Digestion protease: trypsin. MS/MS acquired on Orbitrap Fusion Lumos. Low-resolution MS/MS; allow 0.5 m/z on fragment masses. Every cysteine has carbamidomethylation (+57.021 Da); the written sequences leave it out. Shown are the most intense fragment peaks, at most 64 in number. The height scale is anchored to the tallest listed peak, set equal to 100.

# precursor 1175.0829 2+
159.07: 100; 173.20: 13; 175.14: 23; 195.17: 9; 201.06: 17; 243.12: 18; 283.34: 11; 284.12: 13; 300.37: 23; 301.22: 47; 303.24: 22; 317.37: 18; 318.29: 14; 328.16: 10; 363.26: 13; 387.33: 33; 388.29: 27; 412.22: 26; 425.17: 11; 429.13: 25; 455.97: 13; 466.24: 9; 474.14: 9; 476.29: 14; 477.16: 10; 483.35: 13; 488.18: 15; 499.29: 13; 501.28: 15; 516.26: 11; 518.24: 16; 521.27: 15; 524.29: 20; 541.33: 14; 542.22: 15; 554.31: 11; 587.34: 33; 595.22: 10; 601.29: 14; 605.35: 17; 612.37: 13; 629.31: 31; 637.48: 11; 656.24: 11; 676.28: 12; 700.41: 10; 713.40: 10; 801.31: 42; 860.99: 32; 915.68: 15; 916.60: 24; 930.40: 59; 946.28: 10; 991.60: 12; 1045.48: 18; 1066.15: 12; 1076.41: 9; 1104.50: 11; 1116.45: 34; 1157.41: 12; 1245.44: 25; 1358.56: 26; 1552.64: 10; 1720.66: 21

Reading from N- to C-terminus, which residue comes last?
Arginine [R].

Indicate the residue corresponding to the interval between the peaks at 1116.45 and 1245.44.
Gap: 128.99 | Match: glutamate (E) | Residue mass: 129.04

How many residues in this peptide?
Length: 22 residues.

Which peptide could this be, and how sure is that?
SLWNQPAGHLEADETLAQAAAR
Confidence in the match: confident, 99%

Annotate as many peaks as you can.
159.07 is W immonium, 930.40 is y_9, 801.31 is y_8, 1116.45 is y_11, 587.34 is y_6, 387.33 is b_3, 860.99 is y_17^2, 629.31 is b_5, 1358.56 is y_13, 1245.44 is y_12, 175.14 is y_1, 1720.66 is y_17, 1045.48 is y_10, 317.37 is y_3, 201.06 is b_2, 501.28 is b_4, 601.29 is a_5, 173.20 is a_2, 483.35 is b_4-H2O, 612.37 is b_5-NH3, 499.29 is y_5-NH3, 991.60 is b_9, 1066.15 is y_20-H2O^2, 516.26 is y_5, 1104.50 is b_10, 700.41 is y_7, 1552.64 is y_15, 1076.41 is a_10

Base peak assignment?
That's W immonium at m/z 159.07, in other words the immonium ion of tryptophan.

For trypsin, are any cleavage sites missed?
Count: 0.

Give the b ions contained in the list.
b2, b3, b4, b5, b9 and b10.

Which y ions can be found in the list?
y1, y3, y5, y6, y7, y8, y9, y10, y11, y12, y13, y15 and y17.